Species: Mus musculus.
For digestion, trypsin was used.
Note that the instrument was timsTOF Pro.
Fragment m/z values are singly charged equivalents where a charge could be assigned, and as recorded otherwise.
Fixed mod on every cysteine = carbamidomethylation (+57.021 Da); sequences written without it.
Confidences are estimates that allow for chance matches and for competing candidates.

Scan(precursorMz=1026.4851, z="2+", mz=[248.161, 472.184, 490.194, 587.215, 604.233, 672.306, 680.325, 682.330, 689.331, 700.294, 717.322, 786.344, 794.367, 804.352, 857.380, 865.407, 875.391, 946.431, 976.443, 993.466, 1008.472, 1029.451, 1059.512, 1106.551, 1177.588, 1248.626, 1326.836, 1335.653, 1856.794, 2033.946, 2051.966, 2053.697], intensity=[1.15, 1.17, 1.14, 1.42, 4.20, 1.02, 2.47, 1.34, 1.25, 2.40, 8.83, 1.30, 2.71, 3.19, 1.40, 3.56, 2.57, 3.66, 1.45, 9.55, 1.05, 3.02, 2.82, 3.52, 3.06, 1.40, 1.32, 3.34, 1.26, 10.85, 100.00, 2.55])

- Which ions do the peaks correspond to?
  248.161,y2
472.184,b4-H2O
490.194,b4
587.215,b5-NH3
604.233,b5
680.325,y6
689.331,a6
700.294,b6-NH3
717.322,b6
786.344,b7-H2O
794.367,y7
804.352,b7
857.380,b8-H2O
865.407,y8
875.391,b8
946.431,b9
976.443,y9-NH3
993.466,y9
1059.512,b10
1106.551,y10
1177.588,y11
1248.626,y12
1335.653,y13
2051.966,precursor

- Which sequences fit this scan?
  1. CLSENISAAIQANGEM[+15.9949]VTK [99%]

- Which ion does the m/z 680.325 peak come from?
  The ion y6 gives the peak at m/z 680.325; it corresponds to the last 6 residues (GEMVTK), charge 1+.